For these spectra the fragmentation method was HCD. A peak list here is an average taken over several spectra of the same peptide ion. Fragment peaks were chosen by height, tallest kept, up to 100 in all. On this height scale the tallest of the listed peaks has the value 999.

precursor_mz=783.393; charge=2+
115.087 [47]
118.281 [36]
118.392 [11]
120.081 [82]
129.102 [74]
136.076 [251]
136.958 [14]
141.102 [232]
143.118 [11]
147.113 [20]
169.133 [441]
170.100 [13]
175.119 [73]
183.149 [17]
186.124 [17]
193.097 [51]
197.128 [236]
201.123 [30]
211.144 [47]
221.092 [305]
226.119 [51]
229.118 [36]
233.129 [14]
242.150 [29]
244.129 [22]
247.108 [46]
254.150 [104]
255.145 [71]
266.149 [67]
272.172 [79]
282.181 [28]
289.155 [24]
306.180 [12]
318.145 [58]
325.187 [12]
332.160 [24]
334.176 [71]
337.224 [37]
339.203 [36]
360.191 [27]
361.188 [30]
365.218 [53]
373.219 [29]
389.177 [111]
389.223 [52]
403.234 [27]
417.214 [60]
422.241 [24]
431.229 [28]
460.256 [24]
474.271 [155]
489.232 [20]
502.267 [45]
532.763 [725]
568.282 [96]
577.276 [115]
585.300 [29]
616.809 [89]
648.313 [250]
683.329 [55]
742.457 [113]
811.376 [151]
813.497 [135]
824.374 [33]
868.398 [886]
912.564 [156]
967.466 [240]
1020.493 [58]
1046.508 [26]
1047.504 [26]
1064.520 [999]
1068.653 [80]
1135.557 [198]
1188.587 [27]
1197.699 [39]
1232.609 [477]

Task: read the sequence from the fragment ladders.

Precursor at m/z 783.393 and 2+, hence neutral mass 1564.771 Da.

For the y series, read from the C-terminus and start from water plus a proton (19.018):
y1 175.119: +156.101 = R
y2 272.172: +97.053 = P
y3 373.219: +101.047 = T
y4 474.271: +101.052 = T
y5 577.276: +103.005 = C
y6 648.313: +71.037 = A
y7 811.376: +163.063 = Y
y8 868.398: +57.022 = G
y9 967.466: +99.068 = V
y10 1064.520: +97.054 = P
y11 1135.557: +71.037 = A
y12 1232.609: +97.052 = P
Final y -> MH+: 333.17 = a stretch of undetermined residues

The b ions, taken from the N-terminus, build up from a proton (1.007):
b2 221.092: +220.085 = tentatively G + Y, order unknown
b3 334.176: +113.084 = L/I
b4 431.229: +97.053 = P
b5 502.267: +71.038 = A

Together the steps give (220.085 Da)LPAPVGYACTTPR, with each open stretch written as its mass. L stands for leucine or isoleucine, which have the same mass.

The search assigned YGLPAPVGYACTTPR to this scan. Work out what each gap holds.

220.085 Da is YG, whose residues add up to 220.085.
Its calculated mass is 1564.771 Da, and the precursor gives 1564.771.

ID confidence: 99%
Annotated peaks: imm. Y (136.076), int(PV-CO) (169.133), y1 (175.119), int(LP-CO) (183.149), a2 (193.097), int(PV) (197.128), int(LP) (211.144), b2 (221.092), int(PVG) (254.150), y2-NH3 (255.145), int(PAP) (266.149), y2 (272.172), int(LPA) (282.181), a3 (306.180), int(APVG) (325.187), b3 (334.176), int(GLPA) (339.203), int(PAPV) (365.218), y3 (373.219), a4 (403.234), int(PVGY) (417.214), int(PAPVG) (422.241), b4 (431.229), y4 (474.271), b5 (502.267), y10 2+ (532.763), y11 2+ (568.282), y5 (577.276), int(PAPVGY) (585.300), y12 2+ (616.809), y6 (648.313), y7 (811.376), y8 (868.398), y9 (967.466), y10-H2O (1046.508), y10-H2O isotope (1047.504), y10 (1064.520), y11 (1135.557), y12 (1232.609)